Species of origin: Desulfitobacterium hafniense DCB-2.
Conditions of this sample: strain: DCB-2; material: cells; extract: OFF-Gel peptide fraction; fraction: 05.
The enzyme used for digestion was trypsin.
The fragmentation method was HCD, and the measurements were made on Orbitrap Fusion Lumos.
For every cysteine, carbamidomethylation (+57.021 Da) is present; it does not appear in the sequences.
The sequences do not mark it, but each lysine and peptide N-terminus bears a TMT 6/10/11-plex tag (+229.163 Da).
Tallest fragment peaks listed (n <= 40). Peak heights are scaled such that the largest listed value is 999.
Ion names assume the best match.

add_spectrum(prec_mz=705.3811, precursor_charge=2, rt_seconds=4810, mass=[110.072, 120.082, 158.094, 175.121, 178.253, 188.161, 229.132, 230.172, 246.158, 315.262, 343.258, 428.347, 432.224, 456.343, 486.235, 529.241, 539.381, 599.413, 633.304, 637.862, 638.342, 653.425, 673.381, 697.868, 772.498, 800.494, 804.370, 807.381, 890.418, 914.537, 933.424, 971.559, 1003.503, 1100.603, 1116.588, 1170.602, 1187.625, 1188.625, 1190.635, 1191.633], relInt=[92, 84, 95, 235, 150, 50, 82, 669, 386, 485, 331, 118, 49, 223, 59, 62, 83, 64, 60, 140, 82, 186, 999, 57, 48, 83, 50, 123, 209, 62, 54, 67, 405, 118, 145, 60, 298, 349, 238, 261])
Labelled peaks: y1 175.121, y2 246.158, y4 432.224, y7 807.381, b1 343.258, b2 456.343, y1-NH3 158.094, y2-NH3 229.132, y5-NH3 529.241, y8-CH4SO 890.418, y9-CH4SO 1003.503, b3-CH4SO 539.381, b4-CH4SO 653.425, b5-CH4SO 800.494, b6-CH4SO 914.537, b7-CH4SO 971.559, b8-CH4SO 1100.603, a1 315.262, a2 428.347, p-CH4SO²⁺ 673.381, F immonium 120.082, whole tag 230.172
First choice: ILM[Oxidation]NFNGEAR (near certain)
PTMs: oxidation on M3
Molecular formula: C58[13C]4H101N16[15N]O18S
Calculated monoisotopic mass: 1408.7336 Da
Mass error: +10.0 ppm
Explained intensity: 70%
Bond coverage: 6 of 9
Protein match: Small ribosomal subunit protein bS6 (rpsF, B8G0J4)
Position in protein: 61-70
Organism: Desulfitobacterium hafniense
Peptide ends: one end was not made by the enzyme
Residues the ladder does not order: N4-N6, G7-E8